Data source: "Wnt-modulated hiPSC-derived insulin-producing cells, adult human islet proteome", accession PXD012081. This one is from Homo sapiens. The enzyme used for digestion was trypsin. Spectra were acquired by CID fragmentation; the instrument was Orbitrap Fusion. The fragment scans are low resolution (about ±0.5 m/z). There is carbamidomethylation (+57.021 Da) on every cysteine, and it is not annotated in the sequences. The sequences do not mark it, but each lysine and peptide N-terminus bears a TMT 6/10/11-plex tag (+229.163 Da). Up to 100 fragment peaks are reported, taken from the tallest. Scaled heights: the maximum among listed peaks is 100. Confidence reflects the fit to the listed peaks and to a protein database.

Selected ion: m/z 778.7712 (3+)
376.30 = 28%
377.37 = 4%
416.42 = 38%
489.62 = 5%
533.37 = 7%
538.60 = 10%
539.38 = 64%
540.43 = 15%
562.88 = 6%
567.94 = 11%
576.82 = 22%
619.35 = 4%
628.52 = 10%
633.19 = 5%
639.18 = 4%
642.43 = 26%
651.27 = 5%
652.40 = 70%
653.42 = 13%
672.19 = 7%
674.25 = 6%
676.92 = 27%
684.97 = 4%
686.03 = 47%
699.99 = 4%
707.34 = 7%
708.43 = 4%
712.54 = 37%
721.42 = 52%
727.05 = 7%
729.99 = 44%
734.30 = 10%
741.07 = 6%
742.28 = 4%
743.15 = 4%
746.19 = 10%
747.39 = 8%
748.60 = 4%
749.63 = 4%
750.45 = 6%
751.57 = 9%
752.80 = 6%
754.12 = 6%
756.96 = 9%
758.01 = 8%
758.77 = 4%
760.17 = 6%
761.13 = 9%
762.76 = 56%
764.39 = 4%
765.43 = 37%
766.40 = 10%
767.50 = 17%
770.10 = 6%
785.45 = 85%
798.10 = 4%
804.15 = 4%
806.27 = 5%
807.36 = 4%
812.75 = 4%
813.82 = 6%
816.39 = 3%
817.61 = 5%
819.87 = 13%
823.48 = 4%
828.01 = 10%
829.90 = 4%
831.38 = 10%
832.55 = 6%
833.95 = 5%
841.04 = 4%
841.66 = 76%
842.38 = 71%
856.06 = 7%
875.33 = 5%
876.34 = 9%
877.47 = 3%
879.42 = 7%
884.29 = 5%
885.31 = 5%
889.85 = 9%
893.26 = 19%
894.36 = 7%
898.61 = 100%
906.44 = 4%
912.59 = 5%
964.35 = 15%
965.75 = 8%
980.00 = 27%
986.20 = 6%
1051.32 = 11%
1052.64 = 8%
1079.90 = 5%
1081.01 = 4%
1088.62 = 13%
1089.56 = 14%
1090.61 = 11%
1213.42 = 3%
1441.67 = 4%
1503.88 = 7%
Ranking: {"KEDFSSMSAQLLYK": 0.99}
Elemental formula: C97[13C]12H175N20[15N]3O30S | Theoretical neutral mass: 2333.2910 Da | Intensity explained: 55% | Bond coverage: 9 of 13 | Protein: Rabankyrin-5 (ANKFY1, Q9P2R3) | Location: 199-212 | Protein's organism: Homo sapiens | Residues whose order the peaks leave open: K1-D3, F4-S6
Peak annotations:
898.61  b12^2+
785.45  b10^2+
841.66  b11^2+
652.40  y3
539.38  y2
721.42  b9^2+
686.03  b8^2+
416.42  b3^2+
712.54  b9-H2O^2+
765.43  y4
376.30  y1
676.92  b8-H2O^2+
980.00  b13^2+
642.43  b7^2+
576.82  b6^2+
964.35  y6
540.43  y2 isotope
653.42  y3 isotope
831.38  b3
766.40  y4 isotope
1503.88  y11
832.55  b3 isotope
1441.67  b9
377.37  y1 isotope